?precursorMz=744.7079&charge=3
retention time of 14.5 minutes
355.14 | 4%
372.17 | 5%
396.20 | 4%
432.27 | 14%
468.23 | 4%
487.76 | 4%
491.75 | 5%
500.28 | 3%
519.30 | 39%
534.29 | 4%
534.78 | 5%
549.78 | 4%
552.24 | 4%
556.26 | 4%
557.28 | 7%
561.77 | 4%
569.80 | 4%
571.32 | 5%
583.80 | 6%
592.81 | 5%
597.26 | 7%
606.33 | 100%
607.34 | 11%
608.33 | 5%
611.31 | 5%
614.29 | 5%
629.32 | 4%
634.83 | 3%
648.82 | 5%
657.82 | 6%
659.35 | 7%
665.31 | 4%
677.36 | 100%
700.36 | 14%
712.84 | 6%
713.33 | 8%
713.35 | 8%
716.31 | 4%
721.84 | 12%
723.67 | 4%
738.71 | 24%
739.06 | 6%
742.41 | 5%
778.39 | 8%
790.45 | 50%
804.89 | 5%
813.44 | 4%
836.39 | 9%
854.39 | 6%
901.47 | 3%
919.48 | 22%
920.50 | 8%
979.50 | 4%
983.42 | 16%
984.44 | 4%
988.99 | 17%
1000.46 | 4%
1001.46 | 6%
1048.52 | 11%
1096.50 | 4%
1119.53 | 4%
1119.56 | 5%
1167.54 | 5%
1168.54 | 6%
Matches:
* (cam)-QADLEKEELAEELASSLSGR	30%
Measured neutral mass: 2231.102 Da
Peak assignments: 500.28 internal-LEKE, 519.30 y(5), 557.28 b(9)(2+), 583.80 b(10)-H2O(2+), 592.81 b(10)(2+), 597.26 b(5)-NH3, 606.33 y(6), 608.33 y(12)-NH3(2+), 614.29 b(5), 659.35 y(7)-H2O, 677.36 y(7), 712.84 b(12)-H2O(2+), 713.33 b(12)-NH3(2+), 713.35 b(12)-H2O(2+)+i, 721.84 b(12)(2+), 738.71 prec-H2O(3+), 778.39 b(13)(2+), 790.45 y(8), 804.89 b(14)-H2O(2+), 854.39 b(7)-NH3, 901.47 y(9)-H2O, 919.48 y(9), 979.50 y(18)-H2O(2+), 983.42 b(8)-NH3, 1000.46 b(8), 1048.52 y(10), 1096.50 b(9)-NH3, 1119.56 y(11), 1167.54 b(10)-NH3, 1168.54 b(10)-NH3+i

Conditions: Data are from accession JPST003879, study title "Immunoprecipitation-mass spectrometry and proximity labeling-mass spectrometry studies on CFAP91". The material is from Mus musculus. Conditions of this sample: method: nanoLC-MS/MS, timsTOF Pro. Proteolytic enzyme: trypsin.